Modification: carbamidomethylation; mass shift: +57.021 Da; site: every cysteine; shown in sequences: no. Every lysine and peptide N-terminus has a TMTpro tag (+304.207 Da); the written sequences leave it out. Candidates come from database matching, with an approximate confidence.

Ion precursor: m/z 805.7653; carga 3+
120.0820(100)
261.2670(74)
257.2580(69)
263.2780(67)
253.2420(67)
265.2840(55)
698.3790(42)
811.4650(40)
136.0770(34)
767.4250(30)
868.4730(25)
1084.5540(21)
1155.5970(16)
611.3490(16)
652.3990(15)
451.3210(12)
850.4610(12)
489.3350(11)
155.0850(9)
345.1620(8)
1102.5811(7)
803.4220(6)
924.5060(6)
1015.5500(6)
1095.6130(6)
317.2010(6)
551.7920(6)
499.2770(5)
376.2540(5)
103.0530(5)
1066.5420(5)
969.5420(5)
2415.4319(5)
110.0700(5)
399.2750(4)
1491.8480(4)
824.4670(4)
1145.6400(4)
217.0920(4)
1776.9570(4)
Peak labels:
ion	m/z
y1 +K	451.3210
y2 +C	611.3490
y3 +S	698.3790
y4 +L	811.4650
y7 +GNI	1095.6130
b1 +A	376.2540
b2 +L	489.3350
b3 +Y	652.3990
b4 +D	767.4250
b5 +T	868.4730
b6 +F	1015.5500
b7 +S	1102.5811
b5-H2O	850.4610
b7-H2O	1084.5540
b8-H2O	1155.5970
imm. F	120.0820
imm. Y	136.0770
Plausible peptides:
#1 ALYDTFSAFGNILSCK (0.99)
Modified residues: only the fixed ones
Molecular formula: C98[13C]14H173N21[15N]4O31S
Explained intensity: 48%
Cleavages seen: 12 of 15
Precursor neutral mass: 2414.274 Da

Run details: The material is from Cricetulus griseus. Protease for the digest: trypsin. Spectra were acquired on timsTOF Pro.